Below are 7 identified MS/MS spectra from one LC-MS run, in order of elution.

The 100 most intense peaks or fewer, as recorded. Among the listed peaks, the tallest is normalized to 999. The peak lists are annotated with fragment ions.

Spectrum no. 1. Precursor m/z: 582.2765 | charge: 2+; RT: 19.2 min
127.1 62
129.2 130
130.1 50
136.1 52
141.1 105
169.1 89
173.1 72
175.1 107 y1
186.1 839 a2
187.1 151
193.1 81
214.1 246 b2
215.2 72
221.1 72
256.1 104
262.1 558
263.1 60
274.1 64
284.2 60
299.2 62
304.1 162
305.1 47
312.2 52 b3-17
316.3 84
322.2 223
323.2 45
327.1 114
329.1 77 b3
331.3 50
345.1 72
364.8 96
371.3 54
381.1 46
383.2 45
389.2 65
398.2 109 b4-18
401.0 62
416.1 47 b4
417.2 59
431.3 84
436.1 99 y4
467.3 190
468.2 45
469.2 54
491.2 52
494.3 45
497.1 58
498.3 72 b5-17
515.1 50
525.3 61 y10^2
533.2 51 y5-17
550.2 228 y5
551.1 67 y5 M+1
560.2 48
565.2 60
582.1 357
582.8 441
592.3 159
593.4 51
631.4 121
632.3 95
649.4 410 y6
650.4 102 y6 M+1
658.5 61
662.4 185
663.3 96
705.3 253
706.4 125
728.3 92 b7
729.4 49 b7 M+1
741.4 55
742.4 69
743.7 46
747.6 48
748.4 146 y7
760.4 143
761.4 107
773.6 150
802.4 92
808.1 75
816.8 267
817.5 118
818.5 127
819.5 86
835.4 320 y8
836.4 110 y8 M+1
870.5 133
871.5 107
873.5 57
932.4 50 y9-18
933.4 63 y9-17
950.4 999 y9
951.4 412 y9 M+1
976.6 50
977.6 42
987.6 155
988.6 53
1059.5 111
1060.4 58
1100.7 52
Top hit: NVDSVVNGTCR
ID confidence: highly likely

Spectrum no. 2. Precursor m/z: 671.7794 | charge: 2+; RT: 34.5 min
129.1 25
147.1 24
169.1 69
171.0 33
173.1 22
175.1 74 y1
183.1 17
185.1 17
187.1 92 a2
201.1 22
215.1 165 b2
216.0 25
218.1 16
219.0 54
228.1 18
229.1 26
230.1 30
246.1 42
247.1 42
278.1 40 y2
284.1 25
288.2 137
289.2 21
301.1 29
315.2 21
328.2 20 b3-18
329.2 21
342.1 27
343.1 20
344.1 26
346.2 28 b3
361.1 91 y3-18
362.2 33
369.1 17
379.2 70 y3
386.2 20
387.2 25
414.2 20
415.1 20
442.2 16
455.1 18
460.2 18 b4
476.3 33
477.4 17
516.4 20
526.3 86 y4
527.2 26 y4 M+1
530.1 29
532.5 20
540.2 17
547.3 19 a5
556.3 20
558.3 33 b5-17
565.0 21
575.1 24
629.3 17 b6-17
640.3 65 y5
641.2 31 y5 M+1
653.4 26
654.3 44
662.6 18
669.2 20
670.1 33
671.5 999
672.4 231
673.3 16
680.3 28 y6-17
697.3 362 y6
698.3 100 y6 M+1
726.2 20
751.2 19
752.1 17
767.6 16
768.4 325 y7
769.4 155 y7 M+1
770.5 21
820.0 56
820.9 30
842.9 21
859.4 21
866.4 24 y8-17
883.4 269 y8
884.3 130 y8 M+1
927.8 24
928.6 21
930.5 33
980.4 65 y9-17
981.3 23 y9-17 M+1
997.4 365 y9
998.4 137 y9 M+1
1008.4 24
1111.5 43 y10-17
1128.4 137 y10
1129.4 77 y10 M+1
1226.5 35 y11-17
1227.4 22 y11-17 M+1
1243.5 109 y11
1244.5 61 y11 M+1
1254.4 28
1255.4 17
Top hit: VDMNDAGNFTCR
ID confidence: highly likely

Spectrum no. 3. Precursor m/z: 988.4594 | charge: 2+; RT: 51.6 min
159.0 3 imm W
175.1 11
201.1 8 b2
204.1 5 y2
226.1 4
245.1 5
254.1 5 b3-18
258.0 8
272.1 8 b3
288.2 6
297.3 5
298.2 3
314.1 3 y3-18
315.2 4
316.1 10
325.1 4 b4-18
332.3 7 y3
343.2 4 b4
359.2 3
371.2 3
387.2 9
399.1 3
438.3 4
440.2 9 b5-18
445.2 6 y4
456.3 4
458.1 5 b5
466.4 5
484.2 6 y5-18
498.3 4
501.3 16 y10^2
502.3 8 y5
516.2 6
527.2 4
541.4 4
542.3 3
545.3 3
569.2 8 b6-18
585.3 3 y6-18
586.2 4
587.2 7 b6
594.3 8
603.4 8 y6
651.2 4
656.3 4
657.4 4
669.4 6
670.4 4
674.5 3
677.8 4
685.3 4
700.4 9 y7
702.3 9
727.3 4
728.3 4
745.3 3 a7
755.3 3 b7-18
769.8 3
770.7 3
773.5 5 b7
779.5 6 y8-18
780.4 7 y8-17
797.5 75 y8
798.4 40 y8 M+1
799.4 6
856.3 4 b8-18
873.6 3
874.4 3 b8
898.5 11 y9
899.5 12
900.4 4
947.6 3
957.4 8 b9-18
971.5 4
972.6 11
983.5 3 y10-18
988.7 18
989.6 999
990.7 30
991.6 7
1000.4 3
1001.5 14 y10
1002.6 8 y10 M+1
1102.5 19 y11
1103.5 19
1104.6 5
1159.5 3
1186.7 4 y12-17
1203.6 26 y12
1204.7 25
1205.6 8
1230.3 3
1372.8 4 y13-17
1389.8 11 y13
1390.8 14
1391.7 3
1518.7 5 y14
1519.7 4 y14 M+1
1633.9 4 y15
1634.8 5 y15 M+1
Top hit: EAAADEWTTCTPPTGLQGK
ID confidence: highly likely

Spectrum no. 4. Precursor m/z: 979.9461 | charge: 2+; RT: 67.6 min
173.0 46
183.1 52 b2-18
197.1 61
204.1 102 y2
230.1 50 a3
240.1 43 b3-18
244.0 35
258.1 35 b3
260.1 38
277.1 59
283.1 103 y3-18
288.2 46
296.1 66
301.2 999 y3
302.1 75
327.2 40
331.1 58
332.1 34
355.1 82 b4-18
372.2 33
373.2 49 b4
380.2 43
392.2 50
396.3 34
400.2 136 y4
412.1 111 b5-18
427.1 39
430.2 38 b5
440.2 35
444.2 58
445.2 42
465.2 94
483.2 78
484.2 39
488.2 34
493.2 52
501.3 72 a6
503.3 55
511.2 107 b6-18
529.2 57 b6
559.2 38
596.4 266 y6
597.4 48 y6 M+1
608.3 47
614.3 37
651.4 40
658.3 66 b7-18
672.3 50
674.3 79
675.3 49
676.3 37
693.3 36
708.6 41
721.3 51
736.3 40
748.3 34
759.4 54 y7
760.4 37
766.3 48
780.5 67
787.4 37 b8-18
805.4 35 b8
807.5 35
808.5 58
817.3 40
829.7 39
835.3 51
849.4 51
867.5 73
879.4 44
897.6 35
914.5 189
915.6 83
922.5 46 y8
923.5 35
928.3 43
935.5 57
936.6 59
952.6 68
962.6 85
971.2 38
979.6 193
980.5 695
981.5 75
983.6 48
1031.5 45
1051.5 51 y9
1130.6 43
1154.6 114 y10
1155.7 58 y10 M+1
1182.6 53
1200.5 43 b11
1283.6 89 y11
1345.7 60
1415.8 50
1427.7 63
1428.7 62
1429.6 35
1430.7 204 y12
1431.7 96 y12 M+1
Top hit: EAGDGVFECEYYPVVPGK
ID confidence: highly likely

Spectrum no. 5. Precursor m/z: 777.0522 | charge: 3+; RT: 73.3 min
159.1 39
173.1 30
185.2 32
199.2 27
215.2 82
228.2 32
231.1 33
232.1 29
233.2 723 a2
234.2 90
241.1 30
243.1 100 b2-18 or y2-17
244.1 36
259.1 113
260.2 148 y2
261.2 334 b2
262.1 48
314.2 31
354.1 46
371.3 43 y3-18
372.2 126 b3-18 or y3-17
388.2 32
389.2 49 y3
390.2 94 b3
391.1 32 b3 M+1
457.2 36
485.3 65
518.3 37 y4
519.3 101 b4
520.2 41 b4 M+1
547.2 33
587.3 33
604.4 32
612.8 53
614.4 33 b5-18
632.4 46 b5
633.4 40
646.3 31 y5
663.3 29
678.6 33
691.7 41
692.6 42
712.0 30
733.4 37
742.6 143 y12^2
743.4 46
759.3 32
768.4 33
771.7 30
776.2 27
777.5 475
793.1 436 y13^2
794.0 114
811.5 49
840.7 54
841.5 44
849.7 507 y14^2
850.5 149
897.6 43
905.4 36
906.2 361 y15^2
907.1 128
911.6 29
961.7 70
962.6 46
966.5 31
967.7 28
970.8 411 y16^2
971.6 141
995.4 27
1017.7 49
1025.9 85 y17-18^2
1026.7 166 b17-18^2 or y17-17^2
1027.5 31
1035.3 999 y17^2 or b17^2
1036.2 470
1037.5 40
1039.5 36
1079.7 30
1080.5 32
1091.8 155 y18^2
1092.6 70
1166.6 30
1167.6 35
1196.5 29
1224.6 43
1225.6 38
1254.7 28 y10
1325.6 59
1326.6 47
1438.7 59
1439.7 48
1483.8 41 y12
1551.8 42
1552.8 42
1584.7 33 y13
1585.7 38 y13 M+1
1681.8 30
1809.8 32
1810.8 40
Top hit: FLEELLTTQCDRFSQEEIK
ID confidence: highly likely

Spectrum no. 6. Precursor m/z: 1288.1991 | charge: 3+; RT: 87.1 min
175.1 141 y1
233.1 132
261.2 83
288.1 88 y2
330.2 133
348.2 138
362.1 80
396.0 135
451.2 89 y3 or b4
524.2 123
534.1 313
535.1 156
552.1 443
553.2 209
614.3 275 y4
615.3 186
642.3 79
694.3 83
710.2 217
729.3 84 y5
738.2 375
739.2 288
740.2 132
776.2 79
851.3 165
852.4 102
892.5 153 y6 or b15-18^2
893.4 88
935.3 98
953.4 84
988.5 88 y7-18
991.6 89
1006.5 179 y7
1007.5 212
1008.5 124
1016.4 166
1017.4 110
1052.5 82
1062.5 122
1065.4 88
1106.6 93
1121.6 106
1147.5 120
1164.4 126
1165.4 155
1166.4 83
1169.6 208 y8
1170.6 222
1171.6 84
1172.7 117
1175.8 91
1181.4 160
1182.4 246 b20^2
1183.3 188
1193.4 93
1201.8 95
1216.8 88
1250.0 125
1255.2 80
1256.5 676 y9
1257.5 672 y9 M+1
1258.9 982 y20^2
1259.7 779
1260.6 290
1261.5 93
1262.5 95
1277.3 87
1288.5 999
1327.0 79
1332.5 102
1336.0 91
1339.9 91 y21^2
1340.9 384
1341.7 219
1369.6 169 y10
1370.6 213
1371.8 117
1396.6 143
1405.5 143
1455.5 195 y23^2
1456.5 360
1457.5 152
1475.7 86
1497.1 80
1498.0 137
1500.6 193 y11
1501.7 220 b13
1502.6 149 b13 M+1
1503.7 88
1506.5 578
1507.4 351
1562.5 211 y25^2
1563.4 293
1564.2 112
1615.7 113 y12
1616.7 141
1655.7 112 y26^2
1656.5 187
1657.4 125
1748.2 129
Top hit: CPYSCWLTTEYPGHYGEEMDMISYNYDYYIR
ID confidence: highly likely

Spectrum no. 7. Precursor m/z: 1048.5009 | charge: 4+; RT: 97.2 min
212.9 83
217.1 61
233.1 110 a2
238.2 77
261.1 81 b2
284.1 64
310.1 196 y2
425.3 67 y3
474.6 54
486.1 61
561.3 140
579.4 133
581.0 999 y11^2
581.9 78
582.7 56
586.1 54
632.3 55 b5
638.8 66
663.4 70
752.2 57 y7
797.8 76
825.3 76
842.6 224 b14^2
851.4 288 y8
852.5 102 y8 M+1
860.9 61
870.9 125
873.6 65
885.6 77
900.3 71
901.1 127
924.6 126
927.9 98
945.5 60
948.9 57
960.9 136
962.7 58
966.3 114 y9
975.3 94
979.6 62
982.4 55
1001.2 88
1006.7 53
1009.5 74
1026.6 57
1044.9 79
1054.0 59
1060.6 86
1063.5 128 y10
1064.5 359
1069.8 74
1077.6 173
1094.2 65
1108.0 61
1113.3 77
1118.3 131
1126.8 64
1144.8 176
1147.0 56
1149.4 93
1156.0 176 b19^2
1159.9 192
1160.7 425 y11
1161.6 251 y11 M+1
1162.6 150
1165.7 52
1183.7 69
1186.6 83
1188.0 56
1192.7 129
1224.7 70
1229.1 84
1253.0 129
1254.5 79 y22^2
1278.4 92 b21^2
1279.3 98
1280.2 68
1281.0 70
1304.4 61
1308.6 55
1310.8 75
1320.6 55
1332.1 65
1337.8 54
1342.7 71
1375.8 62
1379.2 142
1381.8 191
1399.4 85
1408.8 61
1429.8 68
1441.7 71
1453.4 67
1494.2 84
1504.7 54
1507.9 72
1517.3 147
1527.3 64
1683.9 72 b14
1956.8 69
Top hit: FLEELLTTQCDRFSQEEIKNMWAAFPPDVGGNVDYK
ID confidence: highly likely

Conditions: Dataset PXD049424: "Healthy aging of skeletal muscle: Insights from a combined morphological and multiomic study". The specimen is from Homo sapiens. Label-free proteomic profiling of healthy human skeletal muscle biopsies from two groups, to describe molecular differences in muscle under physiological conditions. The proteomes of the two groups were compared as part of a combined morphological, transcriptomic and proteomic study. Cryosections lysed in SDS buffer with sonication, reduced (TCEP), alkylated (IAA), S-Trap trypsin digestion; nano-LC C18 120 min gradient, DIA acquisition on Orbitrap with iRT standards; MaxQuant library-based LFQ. The sample: material: skeletal muscle biopsy; clinical group: healthy (no neuromuscular disorder); extract: whole tissue protein lysate, tryptic digest. Protein cleavage by trypsin. Setup: Orbitrap Fusion Lumos, HCD. Fragment tolerance: 0.5 m/z.